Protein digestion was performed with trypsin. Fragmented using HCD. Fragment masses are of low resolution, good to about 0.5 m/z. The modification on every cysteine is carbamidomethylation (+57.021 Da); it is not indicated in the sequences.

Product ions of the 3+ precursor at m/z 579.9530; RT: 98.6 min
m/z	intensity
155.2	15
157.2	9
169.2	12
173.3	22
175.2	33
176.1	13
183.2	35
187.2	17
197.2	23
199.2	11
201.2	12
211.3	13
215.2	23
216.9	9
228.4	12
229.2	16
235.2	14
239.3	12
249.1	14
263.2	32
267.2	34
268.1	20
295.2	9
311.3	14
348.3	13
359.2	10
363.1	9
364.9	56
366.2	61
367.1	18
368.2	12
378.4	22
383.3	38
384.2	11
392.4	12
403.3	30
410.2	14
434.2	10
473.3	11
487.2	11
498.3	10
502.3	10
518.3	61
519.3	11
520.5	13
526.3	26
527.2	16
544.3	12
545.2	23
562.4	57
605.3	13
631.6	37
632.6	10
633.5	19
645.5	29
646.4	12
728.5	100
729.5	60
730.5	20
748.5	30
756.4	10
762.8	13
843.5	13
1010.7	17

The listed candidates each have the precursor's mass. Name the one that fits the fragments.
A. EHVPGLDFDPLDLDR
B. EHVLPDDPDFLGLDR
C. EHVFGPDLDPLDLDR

The answer is EHVPGLDFDPLDLDR, option A.

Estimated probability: 0.99
Marked peaks: 728.5: y6; 366.2: b3; 518.3: y4; 729.5: y6 iso1; 364.9: y6^2; 631.6: y5; 267.2: b2; 175.2: y1; 748.5: b7; 403.3: y3; 633.5: b6; 367.1: b3 iso1; 1010.7: b9; 249.1: b2-H2O; 348.3: b3-H2O; 843.5: y7; 520.5: b5; 239.3: a2; 519.3: y4 iso1; 632.6: y5 iso1; 502.3: b5-H2O; 157.2: y1-H2O